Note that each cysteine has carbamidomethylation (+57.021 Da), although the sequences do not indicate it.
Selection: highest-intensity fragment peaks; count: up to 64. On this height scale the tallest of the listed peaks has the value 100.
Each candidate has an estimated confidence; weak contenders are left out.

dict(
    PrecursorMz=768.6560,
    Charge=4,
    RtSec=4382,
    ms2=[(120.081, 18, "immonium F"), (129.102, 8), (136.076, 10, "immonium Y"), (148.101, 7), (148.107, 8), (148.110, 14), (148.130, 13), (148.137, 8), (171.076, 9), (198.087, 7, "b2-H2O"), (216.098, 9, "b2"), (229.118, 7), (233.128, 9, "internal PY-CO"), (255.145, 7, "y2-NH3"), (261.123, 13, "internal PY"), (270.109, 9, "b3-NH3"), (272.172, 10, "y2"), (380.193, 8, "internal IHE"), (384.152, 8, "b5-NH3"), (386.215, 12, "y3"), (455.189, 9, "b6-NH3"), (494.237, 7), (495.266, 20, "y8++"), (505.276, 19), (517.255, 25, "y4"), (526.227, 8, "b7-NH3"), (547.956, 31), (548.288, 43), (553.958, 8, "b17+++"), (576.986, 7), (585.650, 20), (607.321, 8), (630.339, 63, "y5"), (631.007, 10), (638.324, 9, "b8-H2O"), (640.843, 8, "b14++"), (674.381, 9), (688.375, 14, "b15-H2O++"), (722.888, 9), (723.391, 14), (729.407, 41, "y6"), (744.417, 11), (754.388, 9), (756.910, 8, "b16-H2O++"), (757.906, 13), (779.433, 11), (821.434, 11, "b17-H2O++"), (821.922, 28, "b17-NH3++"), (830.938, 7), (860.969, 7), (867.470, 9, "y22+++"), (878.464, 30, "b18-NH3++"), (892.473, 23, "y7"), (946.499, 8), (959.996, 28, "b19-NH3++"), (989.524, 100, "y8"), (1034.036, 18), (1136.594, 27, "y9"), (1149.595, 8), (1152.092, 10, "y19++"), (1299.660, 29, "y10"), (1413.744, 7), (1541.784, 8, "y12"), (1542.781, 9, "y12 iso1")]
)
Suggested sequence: QSAGGAAIIHFLGGIHEIYFPYVLMNPR [99%]
Modified residues: none | Mass error: +3.2 ppm | Intensity explained: 65% | Backbone bonds with an ion: 15 of 27 | Protein: PTS system mannitol-specific EIICBA component (mtlA, P00550) | Protein positions: 241-268 | Protein's organism: Escherichia coli

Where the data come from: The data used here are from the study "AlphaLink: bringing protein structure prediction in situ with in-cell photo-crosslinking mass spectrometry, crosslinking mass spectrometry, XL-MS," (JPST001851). Species: Escherichia coli. Digested with trypsin. Which instrument? Orbitrap Fusion Lumos.